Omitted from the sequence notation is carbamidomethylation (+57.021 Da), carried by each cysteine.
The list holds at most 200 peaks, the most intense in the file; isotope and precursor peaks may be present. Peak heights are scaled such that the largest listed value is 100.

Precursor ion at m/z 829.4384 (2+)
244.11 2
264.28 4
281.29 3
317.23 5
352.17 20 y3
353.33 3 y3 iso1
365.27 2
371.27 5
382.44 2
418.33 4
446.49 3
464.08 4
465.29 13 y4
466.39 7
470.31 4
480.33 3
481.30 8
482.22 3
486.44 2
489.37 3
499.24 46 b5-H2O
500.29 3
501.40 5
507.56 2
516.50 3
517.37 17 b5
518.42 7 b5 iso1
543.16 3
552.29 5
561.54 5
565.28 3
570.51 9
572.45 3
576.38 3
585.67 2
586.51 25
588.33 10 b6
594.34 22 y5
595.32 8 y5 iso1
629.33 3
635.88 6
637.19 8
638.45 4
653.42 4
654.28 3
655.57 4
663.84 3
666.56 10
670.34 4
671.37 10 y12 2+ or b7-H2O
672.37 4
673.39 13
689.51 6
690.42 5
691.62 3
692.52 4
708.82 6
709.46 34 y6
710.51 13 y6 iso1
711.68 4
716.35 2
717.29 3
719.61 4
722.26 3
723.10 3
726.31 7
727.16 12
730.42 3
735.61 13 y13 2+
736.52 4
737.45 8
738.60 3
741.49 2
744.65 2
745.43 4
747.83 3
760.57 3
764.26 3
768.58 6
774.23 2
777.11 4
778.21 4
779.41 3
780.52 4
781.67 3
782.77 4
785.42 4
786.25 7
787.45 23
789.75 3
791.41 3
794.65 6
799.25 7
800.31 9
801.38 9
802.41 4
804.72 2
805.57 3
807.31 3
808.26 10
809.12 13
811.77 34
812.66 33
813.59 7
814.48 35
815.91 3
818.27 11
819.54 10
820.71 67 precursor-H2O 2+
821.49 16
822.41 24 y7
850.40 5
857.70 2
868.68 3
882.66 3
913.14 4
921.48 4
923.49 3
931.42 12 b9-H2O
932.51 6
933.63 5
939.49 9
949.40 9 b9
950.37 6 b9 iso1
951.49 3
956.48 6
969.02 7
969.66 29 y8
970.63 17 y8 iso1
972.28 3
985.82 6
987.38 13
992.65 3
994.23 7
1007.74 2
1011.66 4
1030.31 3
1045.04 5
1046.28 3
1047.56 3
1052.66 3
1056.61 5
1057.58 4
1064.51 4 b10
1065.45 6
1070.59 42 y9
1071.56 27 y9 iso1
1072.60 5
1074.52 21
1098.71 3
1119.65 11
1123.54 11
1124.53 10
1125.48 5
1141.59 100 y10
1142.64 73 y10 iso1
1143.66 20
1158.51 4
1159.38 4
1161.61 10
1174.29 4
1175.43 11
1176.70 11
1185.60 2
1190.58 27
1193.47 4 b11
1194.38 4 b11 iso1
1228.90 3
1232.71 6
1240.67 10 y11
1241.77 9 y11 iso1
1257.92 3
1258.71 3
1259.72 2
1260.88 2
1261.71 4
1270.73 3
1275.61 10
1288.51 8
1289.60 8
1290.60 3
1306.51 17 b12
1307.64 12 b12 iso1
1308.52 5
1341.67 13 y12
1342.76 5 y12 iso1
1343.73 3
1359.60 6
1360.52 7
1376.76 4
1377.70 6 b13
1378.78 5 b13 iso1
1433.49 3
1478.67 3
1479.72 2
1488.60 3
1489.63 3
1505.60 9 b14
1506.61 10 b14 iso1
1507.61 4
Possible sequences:
- TSQTVATFLDELAQK[+6.0201] (firm, 99%)
Modified residues: a heavy SILAC label on K15
Formula: C66[13C]6H118N18O26
Share of listed intensity explained: 43%
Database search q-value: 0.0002
Protein: Thimet oligopeptidase (Thop1, Q8C1A5)
Species: Mus musculus
Neutral mass: 1656.862 Da

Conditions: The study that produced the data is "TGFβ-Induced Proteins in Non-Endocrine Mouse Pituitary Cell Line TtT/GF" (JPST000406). The sample analysed here came from Mus musculus. Experimental condition: strain: TtT/GF; material: cultured cells; silac mix: vehicle (light) and TGFβ (heavy); fraction: fraction 4. Enzyme used for proteolysis: trypsin. Acquisition was done on LTQ Orbitrap. Low-resolution MS/MS; allow 0.5 m/z on fragment masses.